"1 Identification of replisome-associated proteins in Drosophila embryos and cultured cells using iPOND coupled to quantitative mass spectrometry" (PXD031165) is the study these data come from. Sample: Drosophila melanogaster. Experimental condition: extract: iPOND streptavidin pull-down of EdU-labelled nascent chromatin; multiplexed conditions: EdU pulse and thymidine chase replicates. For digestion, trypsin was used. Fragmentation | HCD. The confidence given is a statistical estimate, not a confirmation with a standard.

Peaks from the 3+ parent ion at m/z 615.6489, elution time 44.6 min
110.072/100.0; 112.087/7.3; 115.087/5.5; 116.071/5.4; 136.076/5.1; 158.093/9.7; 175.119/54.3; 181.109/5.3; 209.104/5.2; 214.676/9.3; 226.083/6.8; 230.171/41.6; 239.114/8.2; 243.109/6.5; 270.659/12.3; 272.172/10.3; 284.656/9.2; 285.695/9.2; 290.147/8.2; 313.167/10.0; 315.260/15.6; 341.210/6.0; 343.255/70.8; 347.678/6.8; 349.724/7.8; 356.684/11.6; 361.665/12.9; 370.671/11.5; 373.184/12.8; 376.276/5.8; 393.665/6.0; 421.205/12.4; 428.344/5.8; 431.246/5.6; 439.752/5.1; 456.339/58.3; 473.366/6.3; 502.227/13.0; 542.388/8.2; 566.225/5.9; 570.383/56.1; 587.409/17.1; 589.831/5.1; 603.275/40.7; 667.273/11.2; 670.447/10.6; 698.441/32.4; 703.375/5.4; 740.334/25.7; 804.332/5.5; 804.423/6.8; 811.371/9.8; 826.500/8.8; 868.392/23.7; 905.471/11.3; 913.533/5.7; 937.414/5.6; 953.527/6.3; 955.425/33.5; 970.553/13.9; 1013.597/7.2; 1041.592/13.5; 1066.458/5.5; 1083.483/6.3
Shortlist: {"[+229.1629]-LINQQSGAHTEM[+15.9949]DR": "fairly confident"}
Chemical formula: C72[13C]4H126N23[15N]O27S
Precursor mass error: +10.8 ppm
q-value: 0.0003
Protein match: EG:EG0003.2 protein (Fbgn0014870;psi protein) (Psi, O96828)
Assigned peaks:
110.072,imm H
343.255,b1
456.339,b2
570.383,b3
175.119,y1
230.171,whole tag
603.275,y5-CH4SO
955.425,y9-CH4SO
698.441,b4
740.334,y6-CH4SO
868.392,y8-CH4SO
315.260,a1
970.553,b7
1041.592,b8
502.227,y4-CH4SO
373.184,y3-CH4SO
667.273,y5
670.447,a4
811.371,y7-CH4SO
158.093,y1-NH3
826.500,b5
290.147,y2
239.114,internal HT
542.388,a3
112.087,imm R-NH3
1013.597,a8
243.109,internal NQ
953.527,b7-NH3
1083.483,y10-CH4SO
393.665,y6-H2O++
566.225,y4
428.344,a2
913.533,b6
804.332,y6
181.109,internal AH-CO
209.104,internal AH
589.831,b9++